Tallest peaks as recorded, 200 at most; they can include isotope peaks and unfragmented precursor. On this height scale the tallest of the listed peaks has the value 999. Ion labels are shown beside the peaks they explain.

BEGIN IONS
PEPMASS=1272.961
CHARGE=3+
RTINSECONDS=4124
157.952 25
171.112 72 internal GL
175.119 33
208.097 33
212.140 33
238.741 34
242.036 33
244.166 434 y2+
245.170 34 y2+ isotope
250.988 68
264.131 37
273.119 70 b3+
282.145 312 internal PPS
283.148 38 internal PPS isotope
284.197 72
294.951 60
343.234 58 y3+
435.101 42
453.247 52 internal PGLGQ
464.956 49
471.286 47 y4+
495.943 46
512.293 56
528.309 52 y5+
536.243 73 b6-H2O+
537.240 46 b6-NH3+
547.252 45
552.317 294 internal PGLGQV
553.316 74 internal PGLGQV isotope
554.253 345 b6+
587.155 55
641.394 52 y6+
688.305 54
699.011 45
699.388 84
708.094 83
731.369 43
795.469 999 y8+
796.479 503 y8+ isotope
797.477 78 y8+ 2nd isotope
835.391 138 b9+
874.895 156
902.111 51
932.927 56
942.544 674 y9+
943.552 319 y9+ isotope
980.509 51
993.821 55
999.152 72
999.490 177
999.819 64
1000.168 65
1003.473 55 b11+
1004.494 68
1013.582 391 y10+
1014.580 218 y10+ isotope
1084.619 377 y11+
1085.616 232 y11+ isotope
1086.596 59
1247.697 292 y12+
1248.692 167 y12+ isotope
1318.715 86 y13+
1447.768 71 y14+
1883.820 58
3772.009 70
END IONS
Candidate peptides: {"GSQPPSPPSPAPSSFSSTSVSSLEAEAYAAFPGLGQVPK": "strong"}
Molecular formula: C170H258N42O58 | Calculated monoisotopic mass: 3815.8530 Da | Matched intensity: 77% | Bond coverage: 16 of 38 | From protein: Zinc finger protein SNAI1 (SNAI1, O95863) | Species: Homo sapiens

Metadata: In terms of species, the sample is from Homo sapiens. Digestion: trypsin. Fragmentation | HCD.